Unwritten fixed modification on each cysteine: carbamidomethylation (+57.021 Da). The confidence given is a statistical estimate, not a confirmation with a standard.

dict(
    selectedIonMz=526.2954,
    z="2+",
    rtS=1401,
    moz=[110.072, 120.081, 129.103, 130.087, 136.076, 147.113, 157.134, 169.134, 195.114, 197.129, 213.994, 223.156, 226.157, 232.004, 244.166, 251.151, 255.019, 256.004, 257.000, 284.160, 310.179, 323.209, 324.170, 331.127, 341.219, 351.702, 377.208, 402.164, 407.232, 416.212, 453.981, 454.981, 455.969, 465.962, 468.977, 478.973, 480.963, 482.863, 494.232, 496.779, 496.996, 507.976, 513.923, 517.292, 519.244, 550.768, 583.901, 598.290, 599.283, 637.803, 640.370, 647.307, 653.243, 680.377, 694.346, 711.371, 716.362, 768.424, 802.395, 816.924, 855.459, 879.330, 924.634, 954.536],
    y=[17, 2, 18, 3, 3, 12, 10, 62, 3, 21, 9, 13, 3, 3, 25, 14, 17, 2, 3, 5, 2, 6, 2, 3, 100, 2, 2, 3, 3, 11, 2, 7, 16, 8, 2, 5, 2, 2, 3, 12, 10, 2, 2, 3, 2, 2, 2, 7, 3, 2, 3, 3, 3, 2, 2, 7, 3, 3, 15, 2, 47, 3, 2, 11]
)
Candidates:
1. PVSQDALPPK - confident
Modifications: none; Chemical formula: C47H78N12O15; Intensity explained: 60%; Protein: Mediator of RNA polymerase II transcription subunit 17 (MED17, Q9NVC6); Protein's organism: Homo sapiens; Measured neutral mass: 1050.576 Da
Explained peaks: 129.103 = y1-18, 130.087 = y1-17, 147.113 = y1, 169.134 = a2, 195.114 = internal PP, 197.129 = b2, 226.157 = y2-18, 244.166 = y2, 284.160 = b3, 323.209 = y3-18, 331.127 = internal SQD, 341.219 = y3, 402.164 = internal SQDA, 517.292 = prec-18(2+), 598.290 = b6, 640.370 = y6, 694.346 = b7-17, 711.371 = b7, 768.424 = y7, 855.459 = y8, 954.536 = y9

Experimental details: The sample was sourced from Homo sapiens. Fragmentation | HCD.